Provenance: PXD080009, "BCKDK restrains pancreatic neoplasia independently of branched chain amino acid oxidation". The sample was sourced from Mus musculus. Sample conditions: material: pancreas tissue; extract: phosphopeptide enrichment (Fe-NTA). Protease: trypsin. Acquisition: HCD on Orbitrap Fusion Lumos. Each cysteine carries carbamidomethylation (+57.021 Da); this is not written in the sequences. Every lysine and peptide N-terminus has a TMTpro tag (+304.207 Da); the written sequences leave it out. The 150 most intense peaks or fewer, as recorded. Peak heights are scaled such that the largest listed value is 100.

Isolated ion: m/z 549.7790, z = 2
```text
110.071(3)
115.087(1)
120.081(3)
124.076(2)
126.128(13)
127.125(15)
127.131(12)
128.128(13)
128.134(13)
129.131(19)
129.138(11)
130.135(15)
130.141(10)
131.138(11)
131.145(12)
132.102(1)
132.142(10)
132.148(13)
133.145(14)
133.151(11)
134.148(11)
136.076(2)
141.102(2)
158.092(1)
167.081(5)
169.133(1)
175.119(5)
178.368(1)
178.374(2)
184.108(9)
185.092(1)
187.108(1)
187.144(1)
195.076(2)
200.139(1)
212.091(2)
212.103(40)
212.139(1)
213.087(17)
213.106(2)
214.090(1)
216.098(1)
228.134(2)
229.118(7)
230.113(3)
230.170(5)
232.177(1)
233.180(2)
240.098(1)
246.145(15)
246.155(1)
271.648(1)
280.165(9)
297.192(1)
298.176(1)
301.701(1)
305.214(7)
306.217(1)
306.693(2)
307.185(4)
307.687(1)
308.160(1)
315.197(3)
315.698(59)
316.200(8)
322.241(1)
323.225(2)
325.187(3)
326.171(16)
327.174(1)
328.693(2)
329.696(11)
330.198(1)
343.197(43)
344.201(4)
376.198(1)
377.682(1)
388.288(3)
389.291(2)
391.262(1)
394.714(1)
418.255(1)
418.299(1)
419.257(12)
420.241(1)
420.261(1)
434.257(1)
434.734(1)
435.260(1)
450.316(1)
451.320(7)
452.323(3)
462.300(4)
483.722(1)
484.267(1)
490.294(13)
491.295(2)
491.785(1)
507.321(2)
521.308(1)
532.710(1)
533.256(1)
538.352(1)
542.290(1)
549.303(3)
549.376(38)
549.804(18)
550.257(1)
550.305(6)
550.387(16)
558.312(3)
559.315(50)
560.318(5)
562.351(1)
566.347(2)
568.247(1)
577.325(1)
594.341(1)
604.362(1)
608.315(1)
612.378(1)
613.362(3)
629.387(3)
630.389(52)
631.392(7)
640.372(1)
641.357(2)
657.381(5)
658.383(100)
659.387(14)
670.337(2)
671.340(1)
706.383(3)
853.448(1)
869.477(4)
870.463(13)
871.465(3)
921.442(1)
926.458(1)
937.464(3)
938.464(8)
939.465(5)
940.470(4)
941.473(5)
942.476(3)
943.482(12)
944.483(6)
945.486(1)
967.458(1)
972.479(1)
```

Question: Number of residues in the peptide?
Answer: The peptide has 7 residues.

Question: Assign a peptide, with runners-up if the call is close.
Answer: NAS(ph)VPNL
Match probability: 99%
Not ruled out: -

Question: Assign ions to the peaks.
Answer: b4-H3PO4+ at 658.38 | b3-H3PO4+ at 559.32 | y3+ at 343.20 | int(PN) at 212.10 | reporter at 129.13 | y3-NH3+ at 326.17 | reporter at 127.13 | y2+ at 246.15 | reporter at 130.14 | reporter at 133.15 | b4-H3PO4+ isotope at 659.39 | reporter at 126.13 | reporter at 132.15 | reporter at 128.13 | b2+ at 490.29 | reporter at 128.13 | b1+ at 419.26 | reporter at 127.13 | reporter at 131.15 | reporter at 129.14 | reporter at 131.14 | reporter at 134.15 | reporter at 133.15 | reporter at 132.14 | reporter at 130.14 | int(PN-CO) at 184.11 | y2-NH3+ at 229.12 | intact tag at 305.21 | a6+ at 939.47 | b3-H3PO4+ isotope at 560.32 | y3+ isotope at 344.20 | b6-H3PO4+ at 869.48 | a6+ isotope at 940.47 | a2+ at 462.30 | y3-H2O+ at 325.19 | int(PN) isotope at 213.11 | y2-H2O+ at 228.13 | b2+ isotope at 491.30 | y3-NH3+ isotope at 327.17 | b1+ isotope at 420.26 | intact tag isotope at 306.22 | a1+ at 391.26 | b6+ at 967.46

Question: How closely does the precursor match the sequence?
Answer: The calculated m/z comes out at 549.7794, for an error of -0.8 ppm.